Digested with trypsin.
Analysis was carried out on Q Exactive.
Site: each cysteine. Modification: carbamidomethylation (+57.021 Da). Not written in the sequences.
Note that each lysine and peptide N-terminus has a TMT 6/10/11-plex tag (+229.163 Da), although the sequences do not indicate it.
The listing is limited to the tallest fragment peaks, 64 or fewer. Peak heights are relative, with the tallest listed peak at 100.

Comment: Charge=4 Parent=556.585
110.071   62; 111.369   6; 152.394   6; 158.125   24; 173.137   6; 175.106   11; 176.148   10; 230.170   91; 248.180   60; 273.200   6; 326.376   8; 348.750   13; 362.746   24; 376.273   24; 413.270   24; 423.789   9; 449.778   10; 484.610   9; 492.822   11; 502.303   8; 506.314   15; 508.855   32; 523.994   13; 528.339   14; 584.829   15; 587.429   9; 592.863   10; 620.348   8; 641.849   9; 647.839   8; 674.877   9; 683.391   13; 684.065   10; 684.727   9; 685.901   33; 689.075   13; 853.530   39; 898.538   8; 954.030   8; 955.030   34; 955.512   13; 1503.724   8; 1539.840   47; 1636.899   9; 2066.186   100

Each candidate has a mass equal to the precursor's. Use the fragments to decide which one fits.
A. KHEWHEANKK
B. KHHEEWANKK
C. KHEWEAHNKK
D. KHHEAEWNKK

C = KHEWEAHNKK.

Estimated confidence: secure
Fragment annotation:
cleaved tag: 230.170
imm. H: 110.071
b3: 853.530
y7++: 685.901
b2++: 362.746
y1: 376.273
b5++: 584.829
y5++: 528.339
y4++: 492.822
y6++: 592.863
b1: 587.429
y9: 1636.899
b6++: 620.348